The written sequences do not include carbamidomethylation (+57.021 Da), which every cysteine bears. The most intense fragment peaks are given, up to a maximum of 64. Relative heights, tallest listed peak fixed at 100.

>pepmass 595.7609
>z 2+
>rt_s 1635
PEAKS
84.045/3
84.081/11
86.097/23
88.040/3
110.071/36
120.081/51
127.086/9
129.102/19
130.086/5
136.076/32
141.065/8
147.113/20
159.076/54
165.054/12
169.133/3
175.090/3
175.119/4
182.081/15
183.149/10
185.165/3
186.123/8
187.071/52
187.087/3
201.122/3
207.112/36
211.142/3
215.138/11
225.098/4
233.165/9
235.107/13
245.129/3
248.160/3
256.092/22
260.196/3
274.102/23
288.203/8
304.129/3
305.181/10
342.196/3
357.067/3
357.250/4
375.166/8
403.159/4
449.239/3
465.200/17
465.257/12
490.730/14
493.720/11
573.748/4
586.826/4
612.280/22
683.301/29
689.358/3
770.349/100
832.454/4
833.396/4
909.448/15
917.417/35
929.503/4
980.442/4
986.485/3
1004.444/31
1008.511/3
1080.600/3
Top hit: DASFSAFCGTK
Confidence in the match: very high, 99%
Modified residues: only the fixed ones
Calculated mass: 1189.5074 Da
Mass error: -0.1 ppm
Backbone bonds with an ion: 7 of 10
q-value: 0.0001
Taxon: Nezara viridula
Precursor neutral mass: 1189.507 Da
Stretches of unproven order: D1-A2, S5-A6, F7-C8
Peak annotations: y1 147.113, y2 248.160, y3 305.181, y5 612.280, y7 770.349, y8 917.417, y9 1004.444, b2 187.071, b3 274.102, y1-H2O 129.102, y1-NH3 130.086, y9-H2O++ 493.720, b3-H2O 256.092, b4-H2O 403.159, a1 88.040, a2 159.076, int. SF-CO 207.112, int. SF 235.107, imm(K-NH3) 84.081, imm(F) 120.081

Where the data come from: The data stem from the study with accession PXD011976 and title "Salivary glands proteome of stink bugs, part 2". The sample comes from Nezara viridula. Experimental condition: material: salivary glands; sex and stage: mature female; extract: soluble protein extract, trypsin digest. Enzyme: trypsin. Instrument: Q Exactive Plus.